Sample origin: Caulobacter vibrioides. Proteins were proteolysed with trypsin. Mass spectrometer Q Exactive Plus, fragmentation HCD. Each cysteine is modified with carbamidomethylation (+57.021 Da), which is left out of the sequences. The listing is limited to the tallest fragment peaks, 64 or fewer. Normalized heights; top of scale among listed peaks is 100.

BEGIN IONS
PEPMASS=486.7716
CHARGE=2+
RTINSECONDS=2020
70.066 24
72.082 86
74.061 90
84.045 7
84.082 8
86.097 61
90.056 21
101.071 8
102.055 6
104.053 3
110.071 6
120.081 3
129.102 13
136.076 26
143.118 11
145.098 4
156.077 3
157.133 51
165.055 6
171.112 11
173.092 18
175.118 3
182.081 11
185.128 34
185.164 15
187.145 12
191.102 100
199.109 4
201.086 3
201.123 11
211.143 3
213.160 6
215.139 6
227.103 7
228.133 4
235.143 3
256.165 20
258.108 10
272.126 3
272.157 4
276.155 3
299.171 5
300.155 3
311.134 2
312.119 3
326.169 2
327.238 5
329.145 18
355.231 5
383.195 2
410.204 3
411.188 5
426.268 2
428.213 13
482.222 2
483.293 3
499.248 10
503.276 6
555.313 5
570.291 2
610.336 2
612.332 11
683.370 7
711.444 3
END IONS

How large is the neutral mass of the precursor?
Mass (neutral) 971.529 Da, computed as (m/z − 1.00728) × 2.

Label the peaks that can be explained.
90.06 (y1 +A), 191.10 (y2 +T), 185.13 (b2 +AL), 256.17 (b3 +A), 355.23 (b4 +V), 483.29 (b5 +Q), 612.33 (b6 +E), 683.37 (b7 +A), 173.09 (y2-H2O), 272.16 (y3-H2O), 157.13 (a2), 327.24 (a4), 143.12 (int AV-CO), 171.11 (int AV), 201.09 (int EA), 201.12 (int VT), 228.13 (int VQ), 258.11 (int QE), 299.17 (int AVQ), 300.16 (int EAV), 311.13 (int QEA-H2O), 329.15 (int QEA), 428.21 (int AVQE), 72.08 (imm(V)), 74.06 (imm(T)), 84.05 (imm(E-H2O)), 86.10 (imm(L/I)), 101.07 (imm(Q)), 102.06 (imm(E))

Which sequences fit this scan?
ALAVQEAVTA (99%)

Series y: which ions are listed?
y1 and y2.